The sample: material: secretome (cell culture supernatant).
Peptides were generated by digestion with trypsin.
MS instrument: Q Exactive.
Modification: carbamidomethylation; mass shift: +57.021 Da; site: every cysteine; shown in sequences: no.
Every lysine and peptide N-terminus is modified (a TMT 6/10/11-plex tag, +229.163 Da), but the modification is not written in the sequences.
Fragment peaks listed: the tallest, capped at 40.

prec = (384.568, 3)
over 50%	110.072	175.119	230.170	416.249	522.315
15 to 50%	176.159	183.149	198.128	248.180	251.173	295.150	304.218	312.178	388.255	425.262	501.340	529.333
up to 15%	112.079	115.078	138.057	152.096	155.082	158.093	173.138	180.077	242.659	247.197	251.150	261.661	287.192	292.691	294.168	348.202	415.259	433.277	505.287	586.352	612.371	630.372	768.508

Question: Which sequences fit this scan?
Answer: WLTPLHR (confidence 99%)

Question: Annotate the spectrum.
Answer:
imm(H) 110.072
y1-17 158.093
y1 175.119
tag ion 230.170
LH internal 251.150
y4^2 261.661
y2-18 294.168
y2-17 295.150
y2 312.178
PLH internal 348.202
a1 388.255
b1 416.249
y3 425.262
a2 501.340
y4-17 505.287
y4 522.315
b2 529.333
b3-18 612.371

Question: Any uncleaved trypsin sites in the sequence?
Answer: Count: 0.

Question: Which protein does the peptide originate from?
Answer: Serine/threonine-protein phosphatase 6 regulatory ankyrin repeat subunit A (ANKRD28, O15084), residues 74 to 80; the same sequence is also encoded elsewhere (other genes: 2).

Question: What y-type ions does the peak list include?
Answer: y1, y2, y3 and y4.